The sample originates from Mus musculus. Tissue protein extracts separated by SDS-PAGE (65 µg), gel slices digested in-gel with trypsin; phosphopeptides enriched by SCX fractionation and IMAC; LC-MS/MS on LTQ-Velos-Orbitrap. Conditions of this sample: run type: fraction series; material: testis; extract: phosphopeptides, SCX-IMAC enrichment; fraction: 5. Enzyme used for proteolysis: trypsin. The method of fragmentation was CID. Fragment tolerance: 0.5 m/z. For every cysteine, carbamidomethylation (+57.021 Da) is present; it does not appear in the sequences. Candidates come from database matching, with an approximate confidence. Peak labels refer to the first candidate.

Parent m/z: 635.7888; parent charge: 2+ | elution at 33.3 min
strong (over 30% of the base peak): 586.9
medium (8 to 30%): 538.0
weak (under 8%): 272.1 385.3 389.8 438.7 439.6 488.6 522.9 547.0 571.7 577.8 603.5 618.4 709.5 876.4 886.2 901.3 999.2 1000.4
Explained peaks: 272.1 [y2], 385.3 [y3], 876.4 [y7], 438.7 [y7(2+)], 571.7 [y9(2+)], 886.2 [b8], 999.2 [b9], 522.9 [y9-98(2+)], 901.3 [b9-98], 586.9 [prec-98(2+)], 1000.4 [b9 isotope]
Top hit: GAS[+79.9663]VS[+79.9663]PARIPR, probability 99%
Modified residues: phosphorylation on S3 and phosphorylation on S5
Molecular formula: C47H85N17O20P2
Precursor error: -0.1 ppm
Protein: TPR and ankyrin repeat-containing protein 1 (Trank1, Q8BV79)
Location: 112-122
Protein's organism: Mus musculus
Measured neutral mass: 1269.563 Da